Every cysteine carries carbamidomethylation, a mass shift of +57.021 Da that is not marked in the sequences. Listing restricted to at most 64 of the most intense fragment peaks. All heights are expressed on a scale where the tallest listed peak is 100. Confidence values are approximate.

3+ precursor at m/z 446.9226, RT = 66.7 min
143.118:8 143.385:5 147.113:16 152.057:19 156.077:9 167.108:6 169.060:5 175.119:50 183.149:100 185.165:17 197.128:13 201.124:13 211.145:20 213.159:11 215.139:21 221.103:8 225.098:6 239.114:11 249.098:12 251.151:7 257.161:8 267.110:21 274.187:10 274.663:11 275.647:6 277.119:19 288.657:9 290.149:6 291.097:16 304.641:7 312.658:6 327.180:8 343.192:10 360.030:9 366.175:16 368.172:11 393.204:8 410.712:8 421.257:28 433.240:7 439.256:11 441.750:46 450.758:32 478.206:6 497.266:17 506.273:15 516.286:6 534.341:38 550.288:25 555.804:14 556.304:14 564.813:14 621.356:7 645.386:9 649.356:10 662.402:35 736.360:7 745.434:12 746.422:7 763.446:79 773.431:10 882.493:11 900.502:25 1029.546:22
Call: PIVEHTQLFVR, firm
Modifications: none; Formula: C62H99N17O16; Matched intensity: 67%; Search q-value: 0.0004; Organism: Cupriavidus metallidurans; Peptide ends: one end was not made by the enzyme; Residues whose order the peaks leave open: none
Fragment ions: 183.149 (a2); 763.446 (y6); 175.119 (y1); 441.750 (y7-H2O^2+); 534.341 (y4); 662.402 (y5); 450.758 (y7^2+); 421.257 (y3); 900.502 (y7); 1029.546 (y8); 267.110 (internal EH); 211.145 (b2); 185.165 (internal IV-CO); 366.175 (internal VEH); 506.273 (y8-H2O^2+); 556.304 (y9-NH3^2+); 564.813 (y9^2+); 555.804 (y9-H2O^2+); 249.098 (internal EH-H2O); 745.434 (y6-H2O); 882.493 (y7-H2O); 213.159 (internal IV); 439.256 (b4); 239.114 (internal HT); 274.187 (y2); 288.657 (b5^2+); 221.103 (internal HT-H2O); 257.161 (y2-NH3); 746.422 (y6-NH3); 621.356 (y10^2+)

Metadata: The sample originates from Cupriavidus metallidurans CH34. Sample details: medium: Tris-buffered mineral salt medium with sodium gluconate. The digestion used trypsin. Which instrument and fragmentation? Orbitrap Exploris 480 and HCD.